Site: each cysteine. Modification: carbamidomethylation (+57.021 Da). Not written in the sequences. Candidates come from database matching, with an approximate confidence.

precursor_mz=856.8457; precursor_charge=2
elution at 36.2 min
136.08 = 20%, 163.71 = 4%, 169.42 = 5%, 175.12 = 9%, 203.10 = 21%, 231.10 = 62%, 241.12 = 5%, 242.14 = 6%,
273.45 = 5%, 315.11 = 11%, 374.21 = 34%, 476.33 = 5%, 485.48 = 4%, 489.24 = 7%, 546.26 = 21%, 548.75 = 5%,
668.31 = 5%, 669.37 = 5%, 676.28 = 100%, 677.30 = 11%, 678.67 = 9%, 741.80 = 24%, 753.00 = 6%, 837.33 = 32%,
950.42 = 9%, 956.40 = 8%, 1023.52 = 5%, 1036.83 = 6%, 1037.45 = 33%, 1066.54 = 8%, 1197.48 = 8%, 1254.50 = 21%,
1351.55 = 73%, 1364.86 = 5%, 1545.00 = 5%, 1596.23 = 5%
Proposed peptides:
  TEMPGCSLCMGN(+0.98)QAR (confidence 98%)
Mods: deamidation on N12 | Molecular formula: C65H109N21O25S4 | Theoretical neutral mass: 1711.6786 Da | Mass error: -1.0 ppm | Bond coverage: 12 of 14 | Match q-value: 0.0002 | Protein match: Aconitate hydratase B (acnB, P74582) | Measured neutral mass: 1711.677 Da
Peak annotations: y1 at 175.12 | y3 at 374.21 | y4 at 489.24 | y5 at 546.26 | y6 at 677.30 | y7 at 837.33 | y8 at 950.42 | y9 at 1037.45 | y10 at 1197.48 | y11 at 1254.50 | y12 at 1351.55 | y12²⁺ at 676.28 | y13²⁺ at 741.80 | b2 at 231.10 | a2 at 203.10 | int PGC at 315.11

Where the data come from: Derived from Synechocystis sp. PCC 6803 substr. GT-I. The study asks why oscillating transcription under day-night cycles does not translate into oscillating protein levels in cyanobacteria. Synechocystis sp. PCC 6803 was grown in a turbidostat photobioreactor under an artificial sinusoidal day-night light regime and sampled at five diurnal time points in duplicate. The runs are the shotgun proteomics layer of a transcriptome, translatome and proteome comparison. Conditions of this sample: strain: PCC 6803 substrain GT-I; material: cells; medium: BG-11; setting: turbidostat photobioreactor, artificial day-night light regime, 7% CO2. The peptides result from digestion with trypsin. Instrument: Q Exactive HF; fragmentation: HCD.